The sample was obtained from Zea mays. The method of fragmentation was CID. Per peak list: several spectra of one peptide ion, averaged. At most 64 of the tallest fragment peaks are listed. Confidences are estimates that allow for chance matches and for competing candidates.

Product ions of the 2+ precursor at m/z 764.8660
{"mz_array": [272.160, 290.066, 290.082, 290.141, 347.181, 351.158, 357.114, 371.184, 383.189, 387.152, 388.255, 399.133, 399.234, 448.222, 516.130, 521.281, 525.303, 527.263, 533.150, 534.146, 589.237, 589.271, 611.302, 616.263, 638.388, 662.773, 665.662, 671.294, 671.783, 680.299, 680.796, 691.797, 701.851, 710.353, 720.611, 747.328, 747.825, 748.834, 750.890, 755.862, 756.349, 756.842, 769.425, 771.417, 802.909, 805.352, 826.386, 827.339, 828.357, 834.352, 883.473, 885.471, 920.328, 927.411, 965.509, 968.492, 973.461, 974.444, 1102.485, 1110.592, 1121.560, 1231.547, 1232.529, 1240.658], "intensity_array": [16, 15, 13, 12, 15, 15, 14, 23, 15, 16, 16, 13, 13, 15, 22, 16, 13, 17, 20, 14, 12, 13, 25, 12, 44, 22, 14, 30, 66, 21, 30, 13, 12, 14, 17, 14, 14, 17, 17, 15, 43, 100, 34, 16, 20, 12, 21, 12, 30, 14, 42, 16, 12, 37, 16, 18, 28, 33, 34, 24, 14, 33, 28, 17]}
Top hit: C(+57.02)EENLNMLHQLK [secure, 99%]
Mods: carbamidomethylation on C1
Elemental formula: C63H105N19O21S2
Explained intensity: 24%
Ion assignments: y5 (638.39), parent-NH3++ (756.35), y7 (883.47), y6 (769.43), y10-H2O++ (611.30), y9 (1110.59), b4-NH3 (516.13), b4 (533.15), y3 (388.26), parent-H2O++ (755.86), b4 isotope (534.15), b11++ (691.80), b2 (290.08), y4 (525.30)